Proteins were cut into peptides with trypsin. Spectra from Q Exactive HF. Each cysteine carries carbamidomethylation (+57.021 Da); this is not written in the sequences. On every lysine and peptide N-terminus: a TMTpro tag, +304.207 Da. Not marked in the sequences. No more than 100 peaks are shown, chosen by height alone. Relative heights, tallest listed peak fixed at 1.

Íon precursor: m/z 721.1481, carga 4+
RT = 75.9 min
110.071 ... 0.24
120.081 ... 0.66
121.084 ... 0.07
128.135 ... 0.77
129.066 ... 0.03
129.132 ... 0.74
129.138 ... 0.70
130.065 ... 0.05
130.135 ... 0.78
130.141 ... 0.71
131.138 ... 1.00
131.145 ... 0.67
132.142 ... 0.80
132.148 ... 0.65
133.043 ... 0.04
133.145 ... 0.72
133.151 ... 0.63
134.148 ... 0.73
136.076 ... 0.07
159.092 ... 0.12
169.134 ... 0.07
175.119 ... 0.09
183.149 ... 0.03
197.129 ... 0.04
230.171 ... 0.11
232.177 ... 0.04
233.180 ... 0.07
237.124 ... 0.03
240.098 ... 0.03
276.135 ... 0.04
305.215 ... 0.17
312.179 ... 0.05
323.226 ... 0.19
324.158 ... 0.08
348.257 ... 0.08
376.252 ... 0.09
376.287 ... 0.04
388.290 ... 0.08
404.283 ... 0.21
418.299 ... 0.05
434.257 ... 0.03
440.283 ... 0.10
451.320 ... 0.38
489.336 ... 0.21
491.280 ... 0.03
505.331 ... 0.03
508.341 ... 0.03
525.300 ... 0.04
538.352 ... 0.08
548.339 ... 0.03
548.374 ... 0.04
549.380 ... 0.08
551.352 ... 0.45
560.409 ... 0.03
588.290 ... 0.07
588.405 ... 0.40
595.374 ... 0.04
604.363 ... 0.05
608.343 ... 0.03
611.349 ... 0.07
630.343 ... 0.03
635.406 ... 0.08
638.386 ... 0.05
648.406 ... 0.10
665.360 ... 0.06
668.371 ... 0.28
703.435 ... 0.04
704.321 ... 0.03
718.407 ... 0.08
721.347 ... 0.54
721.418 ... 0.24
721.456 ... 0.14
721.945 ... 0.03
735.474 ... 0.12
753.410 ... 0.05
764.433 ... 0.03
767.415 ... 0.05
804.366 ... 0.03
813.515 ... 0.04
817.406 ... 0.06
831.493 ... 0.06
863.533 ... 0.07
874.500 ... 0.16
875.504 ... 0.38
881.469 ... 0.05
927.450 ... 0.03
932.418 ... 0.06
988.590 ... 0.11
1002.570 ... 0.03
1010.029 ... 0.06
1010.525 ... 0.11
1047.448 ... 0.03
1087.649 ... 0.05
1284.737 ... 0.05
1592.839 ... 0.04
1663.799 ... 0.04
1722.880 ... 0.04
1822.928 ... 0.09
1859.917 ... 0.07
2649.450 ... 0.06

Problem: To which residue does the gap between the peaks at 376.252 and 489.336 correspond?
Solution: The separation is 113.084, consistent with leucine or isoleucine (L/I) at residue mass 113.084.

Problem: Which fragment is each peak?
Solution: 175.119 y1 +R, 312.179 y2 +H, 588.290 y4 +FE, 804.366 y6 +TD, 932.418 y7 +Q, 1047.448 y8 +D, 1592.839 y10 +LK, 1822.928 y12 +TE, 1010.029 y14++ +PV, 376.252 b1 +A, 489.336 b2 +L, 588.405 b3 +V, 735.474 b4 +F, 863.533 b5 +Q, 348.257 a1, 560.409 a3, 110.071 imm H, 120.081 imm F, 305.215 intact tag, 128.135 tag reporter, 129.132 tag reporter, 129.138 tag reporter, 130.135 tag reporter, 130.141 tag reporter, 131.138 tag reporter, 131.145 tag reporter, 132.142 tag reporter, 132.148 tag reporter, 133.145 tag reporter, 133.151 tag reporter, 134.148 tag reporter, 121.084 imm F isotope, 1010.525 y14++ isotope

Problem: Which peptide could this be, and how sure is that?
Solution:
  ALVFQPVTELKDQTDFEHR (0.99)

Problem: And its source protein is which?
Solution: ATP-dependent 6-phosphofructokinase, muscle type (Pfkm, P47858), residues 717 to 735.

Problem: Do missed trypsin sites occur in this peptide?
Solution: The count is 1, after K11.